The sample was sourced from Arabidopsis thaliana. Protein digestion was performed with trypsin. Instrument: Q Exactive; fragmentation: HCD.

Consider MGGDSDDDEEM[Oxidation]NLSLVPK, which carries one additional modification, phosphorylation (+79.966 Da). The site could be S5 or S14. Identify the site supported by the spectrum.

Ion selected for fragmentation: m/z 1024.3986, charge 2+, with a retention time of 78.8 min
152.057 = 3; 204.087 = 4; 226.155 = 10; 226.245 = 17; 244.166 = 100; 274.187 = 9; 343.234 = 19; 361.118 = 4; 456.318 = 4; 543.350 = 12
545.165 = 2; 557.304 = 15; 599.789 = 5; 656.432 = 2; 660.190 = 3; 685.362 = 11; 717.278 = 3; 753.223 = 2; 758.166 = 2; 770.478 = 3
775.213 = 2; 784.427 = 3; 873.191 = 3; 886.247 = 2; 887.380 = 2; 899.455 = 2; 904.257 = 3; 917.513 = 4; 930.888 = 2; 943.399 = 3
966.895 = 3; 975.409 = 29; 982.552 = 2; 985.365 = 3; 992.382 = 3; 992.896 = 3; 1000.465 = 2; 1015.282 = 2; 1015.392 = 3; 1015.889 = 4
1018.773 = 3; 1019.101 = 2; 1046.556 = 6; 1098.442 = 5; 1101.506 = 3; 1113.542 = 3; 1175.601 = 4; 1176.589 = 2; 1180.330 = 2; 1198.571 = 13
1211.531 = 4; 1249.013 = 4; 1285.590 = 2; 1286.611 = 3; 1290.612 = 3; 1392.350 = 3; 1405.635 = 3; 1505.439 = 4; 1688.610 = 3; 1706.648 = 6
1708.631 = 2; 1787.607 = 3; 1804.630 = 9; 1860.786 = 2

The observation of y5 at 543.350, y8 at 917.513 and y9 at 1046.556 is consistent with S5 and inconsistent with S14. Site = S5; peptide = MGGDS[Phospho]DDDEEM[Oxidation]NLSLVPK.

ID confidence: near certain, 99%
Interpreted peaks: 244.166 (y2 +PK); 343.234 (y3 +V); 456.318 (y4 +L); 543.350 (y5 +S); 656.432 (y6 +L); 770.478 (y7 +N); 917.513 (y8 +M[Oxidation]); 1046.556 (y9 +E); 1175.601 (y10 +E); 361.118 (b4); 758.166 (b7 +S[Phospho]DD); 873.191 (b8 +D); 1392.350 (b12); 1505.439 (b13 +L); 1804.630 (b16 +SLV); 226.155 (y2-H2O); 982.552 (y9-CH4SO); 545.165 (b6-H3PO4); 660.190 (b7-H3PO4); 775.213 (b8-H3PO4); 904.257 (b9-H3PO4); 1180.330 (b11-H3PO4); 1706.648 (b16-H3PO4); 1787.607 (b16-NH3); 975.409 (p-H3PO4(2+)); 1015.392 (p-H2O(2+)); 1015.889 (p-NH3(2+))